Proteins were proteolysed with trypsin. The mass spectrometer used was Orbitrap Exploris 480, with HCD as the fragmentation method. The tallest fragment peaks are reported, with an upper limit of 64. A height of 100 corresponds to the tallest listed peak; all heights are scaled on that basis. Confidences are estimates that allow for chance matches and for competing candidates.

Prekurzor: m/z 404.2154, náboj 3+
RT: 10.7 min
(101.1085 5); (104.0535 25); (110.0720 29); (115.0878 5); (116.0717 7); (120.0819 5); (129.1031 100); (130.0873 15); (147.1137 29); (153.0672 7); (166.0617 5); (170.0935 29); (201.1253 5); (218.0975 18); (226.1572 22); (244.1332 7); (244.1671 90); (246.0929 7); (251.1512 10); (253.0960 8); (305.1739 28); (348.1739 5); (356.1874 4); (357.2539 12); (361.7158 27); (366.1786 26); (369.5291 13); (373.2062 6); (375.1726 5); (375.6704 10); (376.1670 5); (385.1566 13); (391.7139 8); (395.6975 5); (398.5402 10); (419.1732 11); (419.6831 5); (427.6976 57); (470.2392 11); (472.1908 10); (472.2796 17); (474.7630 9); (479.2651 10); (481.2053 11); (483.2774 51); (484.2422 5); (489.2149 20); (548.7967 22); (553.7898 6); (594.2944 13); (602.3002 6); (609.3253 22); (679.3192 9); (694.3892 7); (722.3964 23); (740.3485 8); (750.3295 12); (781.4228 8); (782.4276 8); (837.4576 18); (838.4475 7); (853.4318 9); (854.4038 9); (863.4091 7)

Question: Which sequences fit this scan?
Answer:
- NMKDIHDIPK | near certain, 99%

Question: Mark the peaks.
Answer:
  147.1137 y1
  244.1671 y2
  357.2539 y3
  472.2796 y4
  305.1739 y5(2+)
  361.7158 y6(2+)
  837.4576 y7
  483.2774 y8(2+)
  548.7967 y9(2+)
  246.0929 b2
  489.2149 b4
  602.3002 b5
  427.6976 b7(2+)
  484.2422 b8(2+)
  129.1031 y1-18
  130.0873 y1-17
  226.1572 y2-18
  474.7630 y8-17(2+)
  472.1908 b4-17
  218.0975 a2
  398.5402 parent-17(3+)
  251.1512 internal IH
  253.0960 internal HD
  366.1786 internal DIH
  375.1726 internal MKD
  479.2651 internal IHDI
  481.2053 internal DIHD
  101.1085 imm K
  104.0535 imm M
  110.0720 imm H

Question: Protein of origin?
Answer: Lon protease (lon, A0A4P6HPL7, Solidesulfovibrio carbinolicus), residues 770 to 779.